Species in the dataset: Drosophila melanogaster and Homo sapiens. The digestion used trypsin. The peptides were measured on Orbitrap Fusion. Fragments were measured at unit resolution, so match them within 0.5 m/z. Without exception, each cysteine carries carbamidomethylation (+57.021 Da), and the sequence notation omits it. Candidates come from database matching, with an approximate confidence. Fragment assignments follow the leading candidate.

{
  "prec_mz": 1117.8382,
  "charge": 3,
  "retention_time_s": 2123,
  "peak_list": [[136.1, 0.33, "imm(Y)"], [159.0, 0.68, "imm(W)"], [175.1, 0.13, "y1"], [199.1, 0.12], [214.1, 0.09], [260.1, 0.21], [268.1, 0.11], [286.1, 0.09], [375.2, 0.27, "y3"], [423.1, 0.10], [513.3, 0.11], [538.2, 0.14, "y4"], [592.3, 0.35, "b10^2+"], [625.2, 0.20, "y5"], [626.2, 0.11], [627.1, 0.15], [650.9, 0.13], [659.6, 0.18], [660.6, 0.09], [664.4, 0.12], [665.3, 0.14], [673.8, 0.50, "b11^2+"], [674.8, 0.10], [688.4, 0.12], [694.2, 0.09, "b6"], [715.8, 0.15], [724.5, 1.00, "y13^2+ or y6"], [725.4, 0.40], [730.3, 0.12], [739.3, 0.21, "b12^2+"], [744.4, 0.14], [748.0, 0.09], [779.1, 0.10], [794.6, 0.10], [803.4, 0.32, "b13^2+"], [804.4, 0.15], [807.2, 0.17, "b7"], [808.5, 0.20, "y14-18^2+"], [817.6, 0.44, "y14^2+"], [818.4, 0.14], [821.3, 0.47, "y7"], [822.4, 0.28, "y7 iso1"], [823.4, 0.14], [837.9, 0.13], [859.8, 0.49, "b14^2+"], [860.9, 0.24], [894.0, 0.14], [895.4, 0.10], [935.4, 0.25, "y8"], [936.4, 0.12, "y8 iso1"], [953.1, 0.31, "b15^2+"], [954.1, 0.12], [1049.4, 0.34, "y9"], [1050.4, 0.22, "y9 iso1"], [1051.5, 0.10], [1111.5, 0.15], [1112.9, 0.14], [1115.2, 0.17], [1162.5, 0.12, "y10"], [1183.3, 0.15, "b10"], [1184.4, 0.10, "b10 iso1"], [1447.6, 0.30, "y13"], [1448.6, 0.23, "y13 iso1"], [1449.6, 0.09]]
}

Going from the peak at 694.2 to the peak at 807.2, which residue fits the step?
The distance between the peaks is 113.0, which fits the residue mass of leucine or isoleucine (L/I), 113.1.

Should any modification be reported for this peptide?
No, nothing to report.

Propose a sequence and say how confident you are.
{"DDPNHDLSCEYMQLWPTSINNPVSYSLR": "99%"}

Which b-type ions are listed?
b6, b7, b10, b11, b12, b13, b14 and b15.